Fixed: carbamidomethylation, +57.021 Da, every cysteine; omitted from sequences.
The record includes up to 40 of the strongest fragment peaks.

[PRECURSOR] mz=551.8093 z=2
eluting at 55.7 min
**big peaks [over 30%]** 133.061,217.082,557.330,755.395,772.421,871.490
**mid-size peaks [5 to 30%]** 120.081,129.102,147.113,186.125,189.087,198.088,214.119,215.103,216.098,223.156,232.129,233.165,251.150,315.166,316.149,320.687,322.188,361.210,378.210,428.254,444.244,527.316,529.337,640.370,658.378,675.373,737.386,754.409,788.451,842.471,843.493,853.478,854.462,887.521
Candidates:
  KSEVITNVVN, 0.99
PTMs: none; Formula: C47H83N13O17; Matched intensity: 76%; Bond coverage: 6 of 9; Measured neutral mass: 1101.604 Da; Peptide ends: one end was not made by the enzyme; Residues the ladder does not order: K1-V4
Peak assignments:
mz,ion
772.421,b7
871.490,b8
217.082,internal SE
133.061,y1
557.330,b5
755.395,b7-NH3
444.244,b4
189.087,internal SE-CO
215.103,y2-NH3
216.098,internal TN
315.166,internal TNV
316.149,internal SEV
658.378,b6
640.370,b6-H2O
843.493,a8
854.462,b8-NH3
754.409,b7-H2O
232.129,y2
853.478,b8-H2O
428.254,internal VITN
320.687,b6-H2O++
214.119,y2-H2O
198.088,internal TN-H2O
529.337,a5

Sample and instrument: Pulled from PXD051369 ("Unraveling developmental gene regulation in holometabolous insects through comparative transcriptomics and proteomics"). Sample origin: Bombyx mori. Conditions of this sample: material: whole animal; time: egg, freshly laid (white); stage: egg. Proteins were proteolysed with trypsin. Note that the data were acquired on Orbitrap Exploris 480 with HCD fragmentation.